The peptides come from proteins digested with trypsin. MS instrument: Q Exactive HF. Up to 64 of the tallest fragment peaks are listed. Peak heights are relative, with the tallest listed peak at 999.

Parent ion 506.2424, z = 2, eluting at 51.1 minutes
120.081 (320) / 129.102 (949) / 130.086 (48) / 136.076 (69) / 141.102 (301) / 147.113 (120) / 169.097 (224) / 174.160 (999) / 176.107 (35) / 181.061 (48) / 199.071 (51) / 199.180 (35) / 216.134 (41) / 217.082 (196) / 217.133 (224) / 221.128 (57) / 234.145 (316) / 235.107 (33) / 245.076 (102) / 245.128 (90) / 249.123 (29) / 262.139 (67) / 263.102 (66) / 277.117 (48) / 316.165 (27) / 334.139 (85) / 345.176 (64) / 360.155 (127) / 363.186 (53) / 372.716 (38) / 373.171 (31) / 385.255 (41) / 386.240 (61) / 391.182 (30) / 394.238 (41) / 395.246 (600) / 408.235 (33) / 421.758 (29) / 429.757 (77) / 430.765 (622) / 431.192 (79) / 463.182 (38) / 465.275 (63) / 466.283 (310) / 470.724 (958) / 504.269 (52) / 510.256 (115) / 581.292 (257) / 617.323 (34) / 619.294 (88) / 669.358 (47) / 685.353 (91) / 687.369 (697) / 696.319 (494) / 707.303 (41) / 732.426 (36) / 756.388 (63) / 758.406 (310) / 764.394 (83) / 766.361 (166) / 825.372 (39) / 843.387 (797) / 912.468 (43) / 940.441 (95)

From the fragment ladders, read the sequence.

Given a precursor m/z of 506.2424 and a charge of 2+, the neutral mass equals 1010.470 Da.

y series, C-terminal residue first, counted from water plus a proton (19.018):
y1 147.113: +128.095 = K
y2 234.145: +87.032 = S
y3 363.186: +129.041 = E
y4 510.256: +147.070 = F
y5 581.292: +71.036 = A
y6 696.319: +115.027 = D
y7 843.387: +147.068 = F
y8 940.441: +97.054 = P
Final y -> MH+: 71.04 = A

b series read N-terminus first; origin at a proton (1.007):
b2 169.097: +168.090 = maybe A + P; order not shown
b3 316.165: +147.068 = F
b4 431.192: +115.027 = D

Answer: the peptide is APFDAFESK, with calculated mass 1010.471 Da.

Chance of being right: 0.99
Explained peaks:
147.113,y1
234.145,y2
363.186,y3
510.256,y4
581.292,y5
696.319,y6
843.387,y7
940.441,y8
470.724,y8++
169.097,b2
316.165,b3
431.192,b4
129.102,y1-H2O
130.086,y1-NH3
216.134,y2-H2O
345.176,y3-H2O
825.372,y7-H2O
141.102,a2
334.139,int(FDA)
360.155,int(PFD)
463.182,int(DAFE)
707.303,int(PFDAFE)
120.081,F immonium